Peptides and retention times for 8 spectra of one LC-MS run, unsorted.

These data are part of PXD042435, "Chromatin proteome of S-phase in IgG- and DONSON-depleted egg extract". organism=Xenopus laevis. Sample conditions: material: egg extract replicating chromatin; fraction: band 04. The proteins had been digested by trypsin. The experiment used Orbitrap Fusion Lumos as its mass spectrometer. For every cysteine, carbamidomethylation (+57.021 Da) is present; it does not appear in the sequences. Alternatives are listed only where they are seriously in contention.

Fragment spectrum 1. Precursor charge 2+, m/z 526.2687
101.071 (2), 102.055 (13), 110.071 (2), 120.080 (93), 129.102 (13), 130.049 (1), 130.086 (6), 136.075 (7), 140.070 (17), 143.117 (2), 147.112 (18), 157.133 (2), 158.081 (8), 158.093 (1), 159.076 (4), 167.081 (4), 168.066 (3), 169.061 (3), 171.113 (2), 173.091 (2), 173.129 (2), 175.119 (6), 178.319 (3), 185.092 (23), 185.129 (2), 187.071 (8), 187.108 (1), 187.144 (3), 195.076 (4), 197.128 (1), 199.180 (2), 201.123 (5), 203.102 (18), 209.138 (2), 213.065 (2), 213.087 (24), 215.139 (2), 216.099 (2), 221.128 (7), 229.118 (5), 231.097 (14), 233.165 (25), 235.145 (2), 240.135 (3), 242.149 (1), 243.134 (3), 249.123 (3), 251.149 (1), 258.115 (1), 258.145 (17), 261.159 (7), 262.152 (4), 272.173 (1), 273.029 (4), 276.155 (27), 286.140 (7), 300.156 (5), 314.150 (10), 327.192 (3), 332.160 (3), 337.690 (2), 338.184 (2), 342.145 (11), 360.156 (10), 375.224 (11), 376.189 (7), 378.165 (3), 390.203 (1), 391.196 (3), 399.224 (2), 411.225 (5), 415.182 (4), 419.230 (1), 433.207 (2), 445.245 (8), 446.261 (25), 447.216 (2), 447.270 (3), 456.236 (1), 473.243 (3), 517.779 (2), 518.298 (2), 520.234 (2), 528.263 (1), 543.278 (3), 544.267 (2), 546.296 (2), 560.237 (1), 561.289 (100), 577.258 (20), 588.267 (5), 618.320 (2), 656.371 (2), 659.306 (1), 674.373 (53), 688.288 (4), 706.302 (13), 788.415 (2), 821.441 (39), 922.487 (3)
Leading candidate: ETFIDAVEK (secure)
Fragment assignments: y1 147.112, y2 276.155, y3 375.224, y4 446.261, y5 561.289, y6 674.373, y6^2 337.690, y7 821.441, y7^2 411.225, y8 922.487, b2 231.097, b3 378.165, y1-H2O 129.102, y1-NH3 130.086, y2-H2O 258.145, y5-H2O 543.278, y5-NH3 544.267, b2-H2O 213.087, b3-H2O 360.156, b4-H2O 473.243, b5-H2O 588.267, b6-H2O 659.306, a1 102.055, a2 203.102, int AV-CO 143.117, int DA-CO 159.076, int AV 171.113, int DA 187.071, int ID-CO 201.123, int TF-CO 221.128, int ID 229.118, int FI-CO 233.165, int TF 249.123, int FI 261.159, int DAV 286.140, int IDA 300.156, int FID 376.189, int IDAV 399.224, int DAVE 415.182, immonium F 120.080
Eluted at 20.3 min

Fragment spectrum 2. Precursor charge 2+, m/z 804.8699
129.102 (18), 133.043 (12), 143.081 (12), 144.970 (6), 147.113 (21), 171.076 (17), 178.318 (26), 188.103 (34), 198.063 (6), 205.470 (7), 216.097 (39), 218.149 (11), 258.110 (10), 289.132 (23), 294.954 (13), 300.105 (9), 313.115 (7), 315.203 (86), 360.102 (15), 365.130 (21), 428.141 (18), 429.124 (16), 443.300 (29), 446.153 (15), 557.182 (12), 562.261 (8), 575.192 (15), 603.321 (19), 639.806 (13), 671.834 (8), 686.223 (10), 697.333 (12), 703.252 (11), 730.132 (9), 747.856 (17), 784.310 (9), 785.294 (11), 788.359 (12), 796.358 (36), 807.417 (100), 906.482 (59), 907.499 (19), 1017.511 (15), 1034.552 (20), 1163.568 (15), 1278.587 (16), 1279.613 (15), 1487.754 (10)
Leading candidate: NTDDEQVGFCKPAK (secure)
Fragment assignments: y1 147.113, y2 218.149, y3 315.203, y4 443.300, y5 603.321, y7 807.417, y8 906.482, y9 1034.552, y10 1163.568, y11^2 639.806, y12^2 697.333, y13^2 747.856, b2 216.097, b4 446.153, b5 575.192, b6 703.252, y1-H2O 129.102, y9-NH3 1017.511, b3-H2O 313.115, b4-H2O 428.141, b4-NH3 429.124, b5-H2O 557.182, b6-NH3 686.223, b7-H2O 784.310, b7-NH3 785.294, a2 188.103, precursor-NH3^2 796.358, int EQ 258.110, int CK 289.132, int DDE 360.102, int GFC 365.130, immonium C(cam) 133.043
Eluted at 14.5 min

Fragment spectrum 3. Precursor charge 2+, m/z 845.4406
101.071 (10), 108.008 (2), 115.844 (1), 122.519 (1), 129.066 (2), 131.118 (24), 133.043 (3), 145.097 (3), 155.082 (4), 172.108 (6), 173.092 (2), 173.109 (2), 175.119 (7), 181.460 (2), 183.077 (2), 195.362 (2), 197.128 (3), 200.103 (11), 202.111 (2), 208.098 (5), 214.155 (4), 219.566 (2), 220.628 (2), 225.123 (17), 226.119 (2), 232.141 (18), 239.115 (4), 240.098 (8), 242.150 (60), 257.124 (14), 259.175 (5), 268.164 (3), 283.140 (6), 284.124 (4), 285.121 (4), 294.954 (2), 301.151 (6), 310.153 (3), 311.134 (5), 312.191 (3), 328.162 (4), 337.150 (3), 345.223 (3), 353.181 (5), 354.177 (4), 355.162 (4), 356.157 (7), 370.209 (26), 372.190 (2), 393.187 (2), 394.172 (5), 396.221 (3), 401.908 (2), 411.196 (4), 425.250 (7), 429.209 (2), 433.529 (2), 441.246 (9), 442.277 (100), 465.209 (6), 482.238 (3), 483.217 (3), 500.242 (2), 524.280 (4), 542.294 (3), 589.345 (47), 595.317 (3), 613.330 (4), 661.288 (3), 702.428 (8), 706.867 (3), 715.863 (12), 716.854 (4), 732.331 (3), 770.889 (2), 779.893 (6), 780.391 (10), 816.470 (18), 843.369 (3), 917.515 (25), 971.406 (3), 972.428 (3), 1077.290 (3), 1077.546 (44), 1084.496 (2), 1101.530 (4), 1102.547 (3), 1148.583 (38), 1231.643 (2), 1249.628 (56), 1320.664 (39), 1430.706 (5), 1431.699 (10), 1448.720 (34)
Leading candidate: IQQATACTNIFPLGR (secure)
Fragment assignments: y1 175.119, y2 232.141, y3 345.223, y4 442.277, y5 589.345, y6 702.428, y7 816.470, y8 917.515, y9 1077.546, y10 1148.583, y11 1249.628, y12 1320.664, y13 1448.720, b2 242.150, b3 370.209, b4 441.246, b5 542.294, b6 613.330, b10 1101.530, y4-NH3 425.250, y11-H2O 1231.643, y13-H2O 1430.706, y13-NH3 1431.699, y13-H2O^2 715.863, y14-H2O^2 779.893, y14-NH3^2 780.391, b2-NH3 225.123, b3-NH3 353.181, b5-H2O 524.280, b6-H2O 595.317, b9-NH3 971.406, b10-NH3 1084.496, a2 214.155, int AT-CO 145.097, int AT-H2O 155.082, int QA-CO 172.108, int AT 173.092, int QA 200.103, int QQ 257.124, int PLG 268.164, int QAT-H2O 283.140, int QAT 301.151, int QQA 328.162, int QQAT 429.209, immonium Q 101.071, immonium C(cam) 133.043, int QA-CO 13C 173.109
Eluted at 22.7 min

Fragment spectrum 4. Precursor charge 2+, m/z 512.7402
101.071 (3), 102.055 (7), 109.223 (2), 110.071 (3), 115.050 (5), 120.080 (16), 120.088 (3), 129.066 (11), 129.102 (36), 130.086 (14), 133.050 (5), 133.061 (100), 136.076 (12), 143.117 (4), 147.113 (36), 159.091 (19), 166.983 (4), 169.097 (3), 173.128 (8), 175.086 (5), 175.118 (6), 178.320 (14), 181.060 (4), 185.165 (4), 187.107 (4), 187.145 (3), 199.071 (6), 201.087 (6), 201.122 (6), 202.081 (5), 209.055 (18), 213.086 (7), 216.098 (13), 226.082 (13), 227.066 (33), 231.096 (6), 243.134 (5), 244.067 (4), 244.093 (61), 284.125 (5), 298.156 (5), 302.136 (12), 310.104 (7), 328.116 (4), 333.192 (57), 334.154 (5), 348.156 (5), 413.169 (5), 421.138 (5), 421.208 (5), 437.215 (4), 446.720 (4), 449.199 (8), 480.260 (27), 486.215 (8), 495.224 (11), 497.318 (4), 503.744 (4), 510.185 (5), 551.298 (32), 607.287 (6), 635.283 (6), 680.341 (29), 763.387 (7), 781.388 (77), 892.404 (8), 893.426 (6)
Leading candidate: DQTEAFWK (secure)
Fragment assignments: y1 147.113, y2 333.192, y3 480.260, y4 551.298, y5 680.341, y6 781.388, b2 244.093, y1-H2O 129.102, y1-NH3 130.086, b2-H2O 226.082, b2-NH3 227.066, b3-NH3 328.116, a2 216.098, int EA 201.087, int TE-H2O 213.086, int TE 231.096, int TEA-H2O 284.125, int TEA 302.136, int FW 334.154, int EAF 348.156, int TEAF 449.199, immonium Q 101.071, immonium E 102.055, immonium F 120.080, immonium W 159.091
Eluted at 19.6 min

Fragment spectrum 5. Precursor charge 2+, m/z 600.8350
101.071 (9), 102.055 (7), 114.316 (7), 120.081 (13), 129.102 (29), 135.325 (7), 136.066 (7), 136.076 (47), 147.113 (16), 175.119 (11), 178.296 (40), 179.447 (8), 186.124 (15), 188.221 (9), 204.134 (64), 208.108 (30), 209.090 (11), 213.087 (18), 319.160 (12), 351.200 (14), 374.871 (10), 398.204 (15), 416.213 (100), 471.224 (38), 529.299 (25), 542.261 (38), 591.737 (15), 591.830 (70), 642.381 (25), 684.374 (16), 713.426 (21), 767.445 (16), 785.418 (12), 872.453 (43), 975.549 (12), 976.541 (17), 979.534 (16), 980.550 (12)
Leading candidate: QPVYALLPDGK (secure)
Fragment assignments: y1 147.113, y2 204.134, y3 319.160, y4 416.213, y5 529.299, y6 642.381, y9 975.549, y1-H2O 129.102, y2-H2O 186.124, y4-H2O 398.204, b2-H2O 208.108, b2-NH3 209.090, b4-NH3 471.224, b5-NH3 542.261, b7-H2O 767.445, a1 101.071, precursor-H2O^2 591.830, int PD 213.087, immonium Y 136.076
Likely interfering peptide: ETVSTSFVFGK/2 at m/z 601.31, with y3 351.200, y6 684.374, y7 785.418, y8 872.453
Eluted at 21.9 min

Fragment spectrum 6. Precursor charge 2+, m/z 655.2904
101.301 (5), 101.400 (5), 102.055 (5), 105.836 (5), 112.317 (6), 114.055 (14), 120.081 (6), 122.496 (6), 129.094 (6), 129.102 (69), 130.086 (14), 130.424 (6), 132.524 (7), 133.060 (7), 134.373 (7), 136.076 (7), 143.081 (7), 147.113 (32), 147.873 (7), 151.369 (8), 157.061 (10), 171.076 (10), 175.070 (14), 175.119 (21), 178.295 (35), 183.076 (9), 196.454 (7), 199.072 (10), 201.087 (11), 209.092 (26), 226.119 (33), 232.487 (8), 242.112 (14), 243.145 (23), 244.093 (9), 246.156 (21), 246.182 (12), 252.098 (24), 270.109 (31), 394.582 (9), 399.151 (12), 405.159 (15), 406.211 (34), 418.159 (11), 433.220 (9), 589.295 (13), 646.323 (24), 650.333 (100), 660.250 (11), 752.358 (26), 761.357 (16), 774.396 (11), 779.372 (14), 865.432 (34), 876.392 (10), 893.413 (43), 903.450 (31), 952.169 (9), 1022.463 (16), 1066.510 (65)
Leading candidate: [+42.0106]-ASSENEPFCVK (secure)
Fragment assignments: y1 147.113, y2 246.182, y3 406.211, y5 650.333, y6 779.372, y7 893.413, y8 1022.463, b1 114.055, b2 201.087, b6 660.250, y1-H2O 129.102, y1-NH3 130.086, y6-H2O 761.357, y7-NH3 876.392, b2-H2O 183.076, b3-H2O 270.109, b4-H2O 399.151, int PFC 405.159, int SSEN 418.159, immonium E 102.055, immonium F 120.081
Eluted at 20.6 min

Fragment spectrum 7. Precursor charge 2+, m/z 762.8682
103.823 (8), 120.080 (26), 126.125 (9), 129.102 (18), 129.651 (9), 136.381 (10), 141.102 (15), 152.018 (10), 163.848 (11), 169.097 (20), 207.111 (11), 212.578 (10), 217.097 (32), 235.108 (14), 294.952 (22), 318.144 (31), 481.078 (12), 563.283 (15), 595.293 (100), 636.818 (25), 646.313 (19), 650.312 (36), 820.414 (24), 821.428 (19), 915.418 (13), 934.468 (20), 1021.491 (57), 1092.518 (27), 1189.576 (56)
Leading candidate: FSTPASNGLSSGTGGGK (secure)
Fragment assignments: y7 563.283, y8 650.312, y10 820.414, y11 934.468, y12 1021.491, y13 1092.518, y14 1189.576, y14^2 595.293, b2 235.108, y1-H2O 129.102, y15-H2O^2 636.818, b2-H2O 217.097, b3-H2O 318.144, a2 207.111, int PA-CO 141.102, int PA 169.097, immonium F 120.080
Eluted at 16.3 min

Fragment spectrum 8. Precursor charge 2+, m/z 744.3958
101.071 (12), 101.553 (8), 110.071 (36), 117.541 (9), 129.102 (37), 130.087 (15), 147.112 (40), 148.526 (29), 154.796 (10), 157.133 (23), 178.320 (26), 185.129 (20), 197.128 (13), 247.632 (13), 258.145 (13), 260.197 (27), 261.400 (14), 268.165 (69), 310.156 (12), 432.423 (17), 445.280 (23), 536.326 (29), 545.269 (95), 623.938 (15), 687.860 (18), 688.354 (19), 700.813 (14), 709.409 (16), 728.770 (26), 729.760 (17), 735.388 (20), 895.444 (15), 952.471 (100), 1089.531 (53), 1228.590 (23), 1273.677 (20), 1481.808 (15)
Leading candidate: LTALHGGEYTGQLK (secure)
Fragment assignments: y1 147.112, y2 260.197, y4 445.280, y8 895.444, y9 952.471, y10 1089.531, y10^2 545.269, y12 1273.677, y13^2 687.860, b5 536.326, b12 1228.590, y1-H2O 129.102, y1-NH3 130.087, b2-H2O 197.128, b3-H2O 268.165, precursor-H2O^2 735.388, int AL-CO 157.133, int AL 185.129, immonium Q 101.071, immonium H 110.071
Eluted at 17.0 min